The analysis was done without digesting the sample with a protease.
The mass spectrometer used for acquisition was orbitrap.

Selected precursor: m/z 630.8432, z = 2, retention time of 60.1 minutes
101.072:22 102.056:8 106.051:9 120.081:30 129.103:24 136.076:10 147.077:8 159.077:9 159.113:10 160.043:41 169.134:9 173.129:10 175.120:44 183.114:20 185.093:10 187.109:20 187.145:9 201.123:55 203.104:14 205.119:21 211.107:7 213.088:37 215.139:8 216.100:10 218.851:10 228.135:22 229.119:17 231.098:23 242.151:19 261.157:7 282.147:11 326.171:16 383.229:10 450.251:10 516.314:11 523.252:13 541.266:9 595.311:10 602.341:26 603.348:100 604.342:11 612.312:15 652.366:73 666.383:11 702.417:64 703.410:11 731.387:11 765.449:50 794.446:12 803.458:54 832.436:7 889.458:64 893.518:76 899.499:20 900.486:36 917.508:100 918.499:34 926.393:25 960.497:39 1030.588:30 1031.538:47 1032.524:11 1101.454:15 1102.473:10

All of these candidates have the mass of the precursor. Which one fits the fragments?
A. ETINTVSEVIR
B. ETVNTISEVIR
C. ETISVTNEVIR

ETINTVSEVIR (A).

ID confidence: 99%
Explained peaks: 102.056 -> a(1), 175.120 -> y(1), 203.104 -> a(2), 213.088 -> b(2)-H2O, 231.098 -> b(2), 326.171 -> b(3)-H2O, 450.251 -> y(8)-H2O++, 516.314 -> y(4), 541.266 -> b(5)-H2O, 603.348 -> y(5), 702.417 -> y(6), 803.458 -> y(7), 899.499 -> y(8)-H2O, 900.486 -> y(8)-NH3, 917.508 -> y(8), 1030.588 -> y(9)